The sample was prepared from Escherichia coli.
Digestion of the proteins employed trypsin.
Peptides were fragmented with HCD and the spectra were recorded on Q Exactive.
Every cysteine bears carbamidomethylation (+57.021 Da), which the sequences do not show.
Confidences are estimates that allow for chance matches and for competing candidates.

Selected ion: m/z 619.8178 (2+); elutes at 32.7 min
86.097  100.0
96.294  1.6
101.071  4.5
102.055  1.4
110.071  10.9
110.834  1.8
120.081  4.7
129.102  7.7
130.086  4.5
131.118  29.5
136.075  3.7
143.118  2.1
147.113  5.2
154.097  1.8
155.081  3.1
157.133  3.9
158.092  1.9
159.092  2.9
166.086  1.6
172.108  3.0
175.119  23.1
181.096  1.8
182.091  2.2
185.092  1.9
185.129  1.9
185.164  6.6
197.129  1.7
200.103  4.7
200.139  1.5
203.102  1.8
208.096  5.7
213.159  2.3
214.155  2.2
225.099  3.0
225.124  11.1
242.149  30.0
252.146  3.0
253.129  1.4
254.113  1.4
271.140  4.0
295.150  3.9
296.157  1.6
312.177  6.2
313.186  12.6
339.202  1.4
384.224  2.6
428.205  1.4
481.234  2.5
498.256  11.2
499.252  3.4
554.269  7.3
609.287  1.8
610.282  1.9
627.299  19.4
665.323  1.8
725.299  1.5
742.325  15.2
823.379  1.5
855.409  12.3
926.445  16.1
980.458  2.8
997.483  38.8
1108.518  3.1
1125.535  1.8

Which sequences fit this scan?
IQAALDEWHR, very strong, 99%

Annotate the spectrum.
immonium L/I (86.097), immonium Q (101.071), immonium E (102.055), immonium H (110.071), internal-AL-28 (157.133), y1-17 (158.092), immonium W (159.092), internal-QA-28 (172.108), y1 (175.119), internal-AL (185.129), internal-QA (200.103), a2 (214.155), b2-17 (225.124), b2 (242.149), internal-QAA (271.140), y2-17 (295.150), b3-17 (296.157), y2 (312.177), b3 (313.186), b4 (384.224), y6^2 (428.205), y3-17 (481.234), y3 (498.256), y9-18^2 (554.269), y4-18 (609.287), y4 (627.299), y5-17 (725.299), y5 (742.325), y6 (855.409), y7 (926.445), y8-17 (980.458), y8 (997.483), y9-17 (1108.518), y9 (1125.535)